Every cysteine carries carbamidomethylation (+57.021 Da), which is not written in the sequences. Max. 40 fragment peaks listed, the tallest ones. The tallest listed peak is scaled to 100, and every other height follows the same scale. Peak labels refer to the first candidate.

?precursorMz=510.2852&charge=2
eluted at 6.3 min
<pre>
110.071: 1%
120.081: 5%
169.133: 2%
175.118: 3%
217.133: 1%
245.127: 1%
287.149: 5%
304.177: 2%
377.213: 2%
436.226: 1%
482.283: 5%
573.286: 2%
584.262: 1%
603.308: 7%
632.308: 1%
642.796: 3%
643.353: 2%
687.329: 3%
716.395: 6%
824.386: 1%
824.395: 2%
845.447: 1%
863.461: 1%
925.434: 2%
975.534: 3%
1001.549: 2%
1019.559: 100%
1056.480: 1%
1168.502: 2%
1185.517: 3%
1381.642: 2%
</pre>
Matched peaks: y1 = 175.118, y3 = 377.213, y5 = 603.308, y6 = 716.395, b2 = 304.177, b5 = 643.353, b7 = 845.447, b2-NH3 = 287.149, prec = 1019.559, immonium F = 120.081
Ranking:
1. FRLPETTR, 0.99
PTMs: none; Formula: C45H74N14O13; Precursor error: -0.1 ppm; Explained intensity: 77%; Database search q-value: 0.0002; Precursor neutral mass: 1018.556 Da

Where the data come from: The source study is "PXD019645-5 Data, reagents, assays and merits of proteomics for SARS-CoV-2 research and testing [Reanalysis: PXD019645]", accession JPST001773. Cell lysate digested and fractionated offline (about 48 fractions); fractions analysed by LC-MS/MS on an Orbitrap Fusion Lumos, processed with MaxQuant. Digestion enzyme: trypsin. The instrument used was Orbitrap Fusion Lumos.